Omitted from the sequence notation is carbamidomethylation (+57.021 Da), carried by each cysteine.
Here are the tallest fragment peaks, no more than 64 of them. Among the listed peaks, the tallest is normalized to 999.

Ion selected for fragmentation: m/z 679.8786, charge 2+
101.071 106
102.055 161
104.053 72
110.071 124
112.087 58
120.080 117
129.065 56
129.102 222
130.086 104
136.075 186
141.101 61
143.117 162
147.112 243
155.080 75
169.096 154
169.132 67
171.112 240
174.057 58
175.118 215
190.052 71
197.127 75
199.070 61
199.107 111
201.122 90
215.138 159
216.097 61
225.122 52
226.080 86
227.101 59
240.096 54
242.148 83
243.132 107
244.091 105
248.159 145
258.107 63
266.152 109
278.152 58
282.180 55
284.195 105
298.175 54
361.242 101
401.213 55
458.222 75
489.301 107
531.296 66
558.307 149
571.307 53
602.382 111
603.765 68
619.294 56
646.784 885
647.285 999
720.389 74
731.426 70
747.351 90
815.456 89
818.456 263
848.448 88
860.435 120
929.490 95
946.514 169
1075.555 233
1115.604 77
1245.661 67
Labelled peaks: 101.071: imm. Q; 102.055: imm. E; 129.102: y1-H2O+; 130.086: y1-NH3+; 143.117: a2+; 147.112: y1+; 171.112: b2+; 248.159: y2+; 284.195: b3+; 361.242: y3+; 458.222: IEQS internal; 489.301: y4+; 602.382: y5+; 731.426: y6+; 818.456: y7+; 929.490: y8-NH3+; 946.514: y8+; 1075.555: y9+; 1245.661: y11+
Sequence: LGIEQSELQITK [99%]
Modifications: none; Monoisotopic mass: 1357.7453 Da; Mass error: -1.9 ppm; Share of listed intensity explained: 33%; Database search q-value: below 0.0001; From protein: HD domain-containing protein (LOC115585100, A0A671W541); Location: 92-103; Organism: Sparus aurata; Order not fixed by the main ion series: none

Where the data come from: The biological material was derived from Sparus aurata. Skin mucus diluted, solubilised with DTT/EDTA buffer, cleaned up with a 2D clean-up kit, SP3 preparation, trypsin/LysC digestion; nanoLC C18 (50 cm) on Q Exactive, positive DDA top-10 HCD. Experimental condition: material: skin mucus; treatment: hypoxia. Proteolysis: trypsin. Data were collected on Q Exactive.